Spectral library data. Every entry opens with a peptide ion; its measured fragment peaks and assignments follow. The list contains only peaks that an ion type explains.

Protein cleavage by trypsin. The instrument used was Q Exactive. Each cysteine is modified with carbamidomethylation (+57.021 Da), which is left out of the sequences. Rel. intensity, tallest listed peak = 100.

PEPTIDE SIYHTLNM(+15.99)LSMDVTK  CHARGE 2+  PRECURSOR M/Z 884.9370
110.072 100 immonium H
129.102 50 y1-H2O+
130.086 24 y1-NH3+
136.076 44 immonium Y
147.113 44 y1+
173.129 34 a2+
187.144 12 internal TL-CO
201.123 28 b2+
215.140 10 internal TL
228.134 9 internal LN
230.150 13 y2-H2O+
239.115 11 internal HT
248.160 54 y2+
273.135 18 internal YH-CO
301.129 31 internal YH
334.107 10 internal SMD
347.229 23 y3+
402.178 8 internal YHT
462.257 12 y4+
473.251 18 a4+
501.245 21 b4+
584.285 12 y10++
593.300 10 y5+
602.293 22 b5+
671.347 8 y12-CH4SO++
680.330 17 y6+
697.365 9 b6-H2O+
703.341 10 y12++
793.411 9 y7+
829.424 8 b7+
852.938 9 prec-CH4SO++
876.443 8 y8-CH4SO+
976.463 8 b8+
990.497 12 y9-CH4SO+
1054.487 10 y9+
1103.578 15 y10-CH4SO+
1167.580 12 y10+
1204.624 21 y11-CH4SO+
1268.625 15 y11+
Assignment confidence: 99%

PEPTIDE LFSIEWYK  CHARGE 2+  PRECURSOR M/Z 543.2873
120.081 100 immonium F
129.102 16 y1-H2O+
130.087 8 y1-NH3+
136.076 10 immonium Y
147.113 12 y1+
159.092 16 immonium W
173.129 9 internal SI-CO
183.113 3 internal SI-H2O
201.123 15 internal SI
207.112 3 internal FS-CO
215.139 3 internal IE-CO
233.165 56 a2+
235.108 1 internal FS
243.134 4 internal IE
261.160 12 b2+
292.165 3 y2-H2O+
298.118 2 internal EW-H2O
310.176 19 y2+
316.130 5 internal EW
322.155 4 internal WY-CO
330.165 15 internal SIE
350.151 1 internal WY
429.213 2 internal IEW
477.232 1 internal FSIE
496.256 15 y3+
607.287 3 y4-H2O+
625.300 9 y4+
738.382 4 y5+
825.414 27 y6+
954.470 2 y7-H2O+
972.483 6 y7+
Assignment confidence: 99%

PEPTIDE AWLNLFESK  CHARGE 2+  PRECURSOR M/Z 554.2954
120.081 28 immonium F
129.102 14 y1-H2O+
130.087 6 y1-NH3+
147.113 9 y1+
159.092 30 immonium W
200.140 14 internal LN-CO
216.134 9 y2-H2O+
228.134 44 internal LN
230.129 94 a2+
233.165 6 internal LF-CO
234.145 45 y2+
249.124 1 internal FE-CO
258.124 100 b2+
261.159 7 internal LF
272.176 10 internal WL-CO
277.120 8 internal FE
300.169 1 internal WL
341.218 16 internal LNL
345.177 21 y3-H2O+
363.188 19 y3+
364.150 6 internal FES
375.204 12 internal NLF
390.202 5 internal LFE
492.248 2 y4-H2O+
504.245 5 internal NLFE
510.257 25 y4+
623.340 15 y5+
720.359 3 y6-NH3+
737.384 28 y6+
832.459 2 y7-H2O+
833.440 2 y7-NH3+
850.468 46 y7+
Assignment confidence: 99%